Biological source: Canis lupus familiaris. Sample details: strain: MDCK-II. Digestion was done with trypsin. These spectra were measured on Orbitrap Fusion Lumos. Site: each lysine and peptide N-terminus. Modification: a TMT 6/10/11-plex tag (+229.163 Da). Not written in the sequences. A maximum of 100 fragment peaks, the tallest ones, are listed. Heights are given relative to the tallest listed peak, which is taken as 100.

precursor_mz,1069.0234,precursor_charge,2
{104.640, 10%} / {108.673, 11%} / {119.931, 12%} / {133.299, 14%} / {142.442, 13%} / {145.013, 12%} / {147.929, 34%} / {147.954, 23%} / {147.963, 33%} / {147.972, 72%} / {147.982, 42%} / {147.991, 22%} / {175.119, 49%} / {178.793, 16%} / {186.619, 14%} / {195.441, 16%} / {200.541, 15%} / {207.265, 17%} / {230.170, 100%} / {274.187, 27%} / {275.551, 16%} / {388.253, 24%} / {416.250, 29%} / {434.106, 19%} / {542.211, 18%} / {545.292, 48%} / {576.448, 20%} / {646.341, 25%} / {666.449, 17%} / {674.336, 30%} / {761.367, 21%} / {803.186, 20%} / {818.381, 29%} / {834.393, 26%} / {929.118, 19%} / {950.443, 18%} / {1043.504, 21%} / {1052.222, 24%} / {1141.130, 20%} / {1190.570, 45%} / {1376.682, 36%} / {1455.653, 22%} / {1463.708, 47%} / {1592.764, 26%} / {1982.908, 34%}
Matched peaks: 230.170 [whole tag] | 175.119 [y1] | 545.292 [b2] | 1463.708 [y13] | 1190.570 [b8] | 1376.682 [y12] | 674.336 [b3] | 818.381 [b5] | 416.250 [b1] | 274.187 [y2] | 834.393 [y7] | 1592.764 [y14] | 646.341 [a3] | 388.253 [a1] | 1043.504 [b7] | 761.367 [b4]
Assignment: WEESGPQFITNSEEVR
Confidence: 0.99
Mods: only the fixed ones | Calculated mass: 2136.0327 Da | Precursor mass error: -0.2 ppm | Backbone bonds with an ion: 10 of 15 | Source protein: Mitotic spindle assembly checkpoint protein MAD2A (MAD2L1, A0A8C0QAP0) | Position in protein: 167-182 | Organism: Canis lupus | Order not fixed by the main ion series: P6-Q7, T10-E14